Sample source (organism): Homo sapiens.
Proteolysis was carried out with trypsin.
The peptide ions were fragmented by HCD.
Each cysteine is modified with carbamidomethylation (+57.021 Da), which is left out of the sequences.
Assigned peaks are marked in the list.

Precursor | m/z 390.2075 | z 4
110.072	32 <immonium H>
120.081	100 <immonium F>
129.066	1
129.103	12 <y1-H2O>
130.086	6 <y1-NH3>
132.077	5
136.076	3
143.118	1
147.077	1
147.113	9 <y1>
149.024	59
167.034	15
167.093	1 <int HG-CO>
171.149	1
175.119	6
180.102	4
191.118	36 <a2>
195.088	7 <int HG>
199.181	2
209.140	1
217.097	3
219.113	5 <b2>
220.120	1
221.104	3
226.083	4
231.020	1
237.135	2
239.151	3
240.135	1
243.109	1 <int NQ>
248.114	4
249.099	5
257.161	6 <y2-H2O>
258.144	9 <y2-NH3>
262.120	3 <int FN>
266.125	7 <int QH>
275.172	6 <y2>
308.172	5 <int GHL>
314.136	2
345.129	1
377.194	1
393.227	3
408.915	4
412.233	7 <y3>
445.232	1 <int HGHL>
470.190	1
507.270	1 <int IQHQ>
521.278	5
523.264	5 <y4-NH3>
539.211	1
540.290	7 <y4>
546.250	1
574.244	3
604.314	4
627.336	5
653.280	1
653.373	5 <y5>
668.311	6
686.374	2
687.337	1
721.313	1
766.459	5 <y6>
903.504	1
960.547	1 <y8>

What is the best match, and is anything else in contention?
AFNQHGHLIQHQK, secure, 99%

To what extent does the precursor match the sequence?
Calculation gives m/z 390.2063, hence an error of +3.1 ppm.

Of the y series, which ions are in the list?
y1, y2, y3, y4, y5, y6 and y8.

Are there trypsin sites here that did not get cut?
Zero.